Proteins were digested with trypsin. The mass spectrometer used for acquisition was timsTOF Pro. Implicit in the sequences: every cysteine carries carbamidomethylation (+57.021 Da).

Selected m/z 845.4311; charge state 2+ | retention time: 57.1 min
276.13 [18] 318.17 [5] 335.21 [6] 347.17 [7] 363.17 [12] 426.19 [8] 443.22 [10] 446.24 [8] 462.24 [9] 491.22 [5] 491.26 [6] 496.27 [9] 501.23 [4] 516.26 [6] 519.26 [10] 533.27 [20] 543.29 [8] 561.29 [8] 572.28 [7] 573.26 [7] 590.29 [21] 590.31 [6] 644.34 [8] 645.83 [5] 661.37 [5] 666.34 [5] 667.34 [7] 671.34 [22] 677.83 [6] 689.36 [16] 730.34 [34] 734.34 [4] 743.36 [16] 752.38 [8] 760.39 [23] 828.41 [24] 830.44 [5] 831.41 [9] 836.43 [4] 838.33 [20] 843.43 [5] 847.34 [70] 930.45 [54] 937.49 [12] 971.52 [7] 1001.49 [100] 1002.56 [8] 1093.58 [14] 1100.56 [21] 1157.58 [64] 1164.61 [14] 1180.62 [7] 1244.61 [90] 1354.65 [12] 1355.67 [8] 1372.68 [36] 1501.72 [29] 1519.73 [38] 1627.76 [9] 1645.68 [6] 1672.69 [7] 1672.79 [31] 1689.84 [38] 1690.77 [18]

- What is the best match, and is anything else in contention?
  AVFQSGVATVM[Oxidation]SYSVK (99%)

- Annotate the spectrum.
  y4+ (496.27) | y6+ +M[Oxidation]S (730.34) | y8+ +TV (930.45) | y9+ +A (1001.49) | y10+ +V (1100.56) | y11+ +G (1157.58) | y12+ +S (1244.61) | y13+ +Q (1372.68) | y14+ +F (1519.73) | b4+ (446.24) | b5+ +S (533.27) | b6+ +G (590.29) | b7+ +V (689.36) | b8+ +A (760.39) | y6-CH4SO+ (666.34) | y9-CH4SO+ (937.49) | y11-CH4SO+ (1093.58) | y12-CH4SO+ (1180.62) | y13-H2O+ (1354.65) | y13-H2O++ (677.83) | y14-H2O+ (1501.72) | b6-H2O+ (572.28) | b6-NH3+ (573.26) | b7-H2O+ (671.34) | b8-NH3+ (743.36) | b9-H2O+ (843.43) | p+ (1689.84) | internal FQ (276.13) | internal FQS (363.17)